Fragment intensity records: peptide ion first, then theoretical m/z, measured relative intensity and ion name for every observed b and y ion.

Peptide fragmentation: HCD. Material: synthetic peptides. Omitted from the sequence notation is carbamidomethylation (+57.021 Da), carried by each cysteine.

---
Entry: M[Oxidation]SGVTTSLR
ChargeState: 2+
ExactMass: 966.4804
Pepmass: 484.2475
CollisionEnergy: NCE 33
peakList:
  - [175.119, 19, "y1"]
  - [235.075, 37, "b2"]
  - [288.203, 2, "y2"]
  - [289.169, 2, "y5++"]
  - [292.096, 12, "b3"]
  - [375.235, 14, "y3"]
  - [391.165, 3, "b4"]
  - [476.283, 31, "y4"]
  - [577.330, 100, "y5"]
  - [676.399, 20, "y6"]
  - [733.420, 51, "y7"]
  - [820.452, 33, "y8"]

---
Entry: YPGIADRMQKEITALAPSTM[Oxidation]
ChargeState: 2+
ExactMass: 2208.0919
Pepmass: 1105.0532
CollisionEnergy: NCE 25
peakList:
  - [451.186, 100, "y4"]
  - [522.223, 32, "y5"]
  - [635.307, 4, "y6"]
  - [807.392, 8, "y8"]
  - [844.445, 12, "b15++"]
  - [879.964, 32, "b16++"]
  - [972.006, 4, "b18++"]
  - [974.995, 12, "y18++"]
  - [1022.530, 12, "b19++"]
  - [1402.715, 4, "b12"]
  - [1574.800, 4, "b14"]
  - [1687.884, 12, "b15"]
  - [1758.921, 24, "b16"]

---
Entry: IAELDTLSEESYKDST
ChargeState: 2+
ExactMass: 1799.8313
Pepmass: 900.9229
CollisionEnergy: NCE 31
peakList:
  - [120.066, 4, "y1"]
  - [185.128, 92, "b2"]
  - [207.098, 6, "y2"]
  - [314.171, 100, "b3"]
  - [322.124, 1, "y3"]
  - [427.255, 12, "b4"]
  - [450.219, 53, "y4"]
  - [542.282, 12, "b5"]
  - [613.283, 21, "y5"]
  - [643.330, 20, "b6"]
  - [700.315, 29, "y6"]
  - [756.414, 5, "b7"]
  - [829.357, 17, "y7"]
  - [841.394, 2, "b15++"]
  - [843.446, 2, "b8"]
  - [958.400, 14, "y8"]
  - [1045.432, 54, "y9"]
  - [1101.531, 1, "b10"]
  - [1158.516, 20, "y10"]
  - [1259.564, 22, "y11"]
  - [1374.591, 32, "y12"]
  - [1487.675, 13, "y13"]
  - [1594.748, 2, "b14"]
  - [1616.717, 7, "y14"]
  - [1687.755, 4, "y15"]

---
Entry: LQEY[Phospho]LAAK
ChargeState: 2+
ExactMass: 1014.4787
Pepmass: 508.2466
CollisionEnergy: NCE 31
peakList:
  - [147.113, 15, "y1"]
  - [218.150, 18, "y2"]
  - [242.150, 30, "b2"]
  - [289.187, 19, "y3"]
  - [371.193, 3, "b3"]
  - [402.271, 10, "y4"]
  - [451.705, 10, "y7++"]
  - [614.222, 3, "b4"]
  - [645.301, 21, "y5"]
  - [774.343, 100, "y6"]
  - [902.402, 5, "y7"]

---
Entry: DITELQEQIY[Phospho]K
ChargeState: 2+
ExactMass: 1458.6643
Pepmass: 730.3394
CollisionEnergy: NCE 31
peakList:
  - [147.113, 18, "y1"]
  - [229.118, 71, "b2"]
  - [330.166, 29, "b3"]
  - [390.142, 87, "y2"]
  - [459.209, 31, "b4"]
  - [501.239, 8, "y7++"]
  - [503.227, 41, "y3"]
  - [572.293, 9, "b5"]
  - [616.284, 13, "y9++"]
  - [631.285, 19, "y4"]
  - [700.351, 4, "b6"]
  - [760.328, 56, "y5"]
  - [888.386, 21, "y6"]
  - [1001.470, 100, "y7"]
  - [1130.513, 32, "y8"]
  - [1231.561, 76, "y9"]

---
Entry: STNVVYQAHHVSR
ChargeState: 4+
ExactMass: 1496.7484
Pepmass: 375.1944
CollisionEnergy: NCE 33
peakList:
  - [175.119, 37, "y1"]
  - [189.087, 22, "b2"]
  - [249.643, 20, "y4++"]
  - [262.151, 29, "y2"]
  - [303.130, 44, "b3"]
  - [318.172, 37, "y5++"]
  - [333.170, 1, "y8+++"]
  - [353.691, 23, "y6++"]
  - [361.219, 46, "y3"]
  - [402.198, 29, "b4"]
  - [417.720, 8, "y7++"]
  - [498.278, 100, "y4"]
  - [499.252, 43, "y8++"]
  - [501.267, 3, "b5"]
  - [548.786, 7, "y9++"]
  - [635.337, 41, "y5"]
  - [706.374, 50, "y6"]
  - [834.433, 9, "y7"]
  - [997.496, 2, "y8"]

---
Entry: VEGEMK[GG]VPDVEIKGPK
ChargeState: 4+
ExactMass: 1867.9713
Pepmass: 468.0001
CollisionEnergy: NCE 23
peakList:
  - [147.113, 1, "y1"]
  - [229.118, 15, "b2"]
  - [271.687, 2, "y5++"]
  - [286.140, 1, "b3"]
  - [301.187, 2, "y3"]
  - [328.190, 11, "y9+++"]
  - [385.742, 7, "y7++"]
  - [394.684, 4, "b6++"]
  - [415.182, 3, "b4"]
  - [441.926, 2, "y11+++"]
  - [443.256, 2, "y8++"]
  - [444.218, 5, "b7++"]
  - [485.606, 5, "y12+++"]
  - [491.782, 100, "y9++"]
  - [528.620, 3, "y13+++"]
  - [541.316, 18, "y10++"]
  - [546.223, 4, "b5"]
  - [547.627, 25, "y14+++"]
  - [590.642, 9, "y15+++"]
  - [662.385, 4, "y11++"]
  - [671.409, 3, "y6"]
  - [727.905, 4, "y12++"]
  - [788.361, 9, "b6"]
  - [885.504, 2, "y8"]
  - [887.429, 3, "b7"]
  - [982.557, 3, "y9"]